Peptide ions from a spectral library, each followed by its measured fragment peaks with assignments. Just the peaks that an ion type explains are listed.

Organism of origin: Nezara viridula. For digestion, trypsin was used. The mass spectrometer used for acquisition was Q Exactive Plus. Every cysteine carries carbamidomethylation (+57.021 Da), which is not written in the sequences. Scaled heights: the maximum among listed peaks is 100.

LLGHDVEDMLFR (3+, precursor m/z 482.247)
<pre>
Peak: 102.055, Intensity: 20.43 [imm E]
Peak: 104.053, Intensity: 37.21 [imm M]
Peak: 110.071, Intensity: 48.41 [imm H]
Peak: 120.081, Intensity: 50.63 [imm F]
Peak: 167.092, Intensity: 20.89 [internal-GH-CO]
Peak: 175.118, Intensity: 43.55 [y1]
Peak: 195.087, Intensity: 48.97 [internal-GH]
Peak: 199.180, Intensity: 72.90 [a2]
Peak: 253.092, Intensity: 15.53 [internal-HD]
Peak: 305.160, Intensity: 19.30 [y2-NH3]
Peak: 308.171, Intensity: 16.80 [internal-LGH]
Peak: 310.114, Intensity: 37.84 [internal-GHD]
Peak: 322.186, Intensity: 75.29 [y2]
Peak: 409.182, Intensity: 16.05 [internal-GHDV]
Peak: 423.197, Intensity: 17.77 [internal-LGHD]
Peak: 435.270, Intensity: 100.00 [y3]
Peak: 440.213, Intensity: 12.94 [b8++]
Peak: 536.282, Intensity: 21.72 [b5]
Peak: 566.310, Intensity: 74.85 [y4]
Peak: 581.271, Intensity: 43.19 [y9++]
Peak: 609.782, Intensity: 35.60 [y10++]
Peak: 635.347, Intensity: 25.63 [b6]
Peak: 657.317, Intensity: 13.38 [y11-H2O++]
Peak: 666.320, Intensity: 36.89 [y11++]
Peak: 681.339, Intensity: 81.10 [y5]
Peak: 810.377, Intensity: 39.14 [y6]
Peak: 879.420, Intensity: 34.57 [b8]
Peak: 909.454, Intensity: 31.69 [y7]
Peak: 1024.475, Intensity: 55.76 [y8]
</pre>
Match probability: 0.99